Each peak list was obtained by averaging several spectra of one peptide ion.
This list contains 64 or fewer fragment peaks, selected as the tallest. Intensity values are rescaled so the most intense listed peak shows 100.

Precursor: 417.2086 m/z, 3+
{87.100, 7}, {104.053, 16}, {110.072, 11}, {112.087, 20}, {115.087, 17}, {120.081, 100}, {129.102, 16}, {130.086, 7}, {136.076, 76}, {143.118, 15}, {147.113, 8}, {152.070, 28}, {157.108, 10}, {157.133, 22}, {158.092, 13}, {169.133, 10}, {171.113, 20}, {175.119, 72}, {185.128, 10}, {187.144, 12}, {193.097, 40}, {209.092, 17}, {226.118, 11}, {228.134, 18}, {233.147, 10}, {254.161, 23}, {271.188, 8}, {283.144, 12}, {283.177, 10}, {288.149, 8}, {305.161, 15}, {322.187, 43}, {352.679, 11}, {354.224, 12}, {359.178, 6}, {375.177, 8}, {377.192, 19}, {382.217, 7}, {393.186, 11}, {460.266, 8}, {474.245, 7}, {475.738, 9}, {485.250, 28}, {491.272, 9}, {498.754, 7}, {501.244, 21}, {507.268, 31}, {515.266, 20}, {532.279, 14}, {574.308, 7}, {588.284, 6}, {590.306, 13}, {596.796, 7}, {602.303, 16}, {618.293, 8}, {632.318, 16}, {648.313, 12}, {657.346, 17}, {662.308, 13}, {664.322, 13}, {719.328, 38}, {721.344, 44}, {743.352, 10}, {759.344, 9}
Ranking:
- GYRP(+15.99)QFYFR - 99%
Calculated mass: 1248.6040 Da; Explained intensity: 45%; Bonds covered: 7 of 8
Identified fragments:
  112.09 imm. R-NH3
  120.08 imm. F
  136.08 imm. Y
  157.11 y1-H2O
  158.09 y1-NH3
  175.12 y1
  193.10 a2
  305.16 y2-NH3
  322.19 y2
  359.18 b3-H2O
  377.19 b3
  485.25 y3
  515.27 y7++
  588.28 y8-NH3++
  590.31 a5
  596.80 y8++
  618.29 b5
  632.32 y4
  743.35 y5-NH3

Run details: The material is from Escherichia coli. Fragmentation = HCD.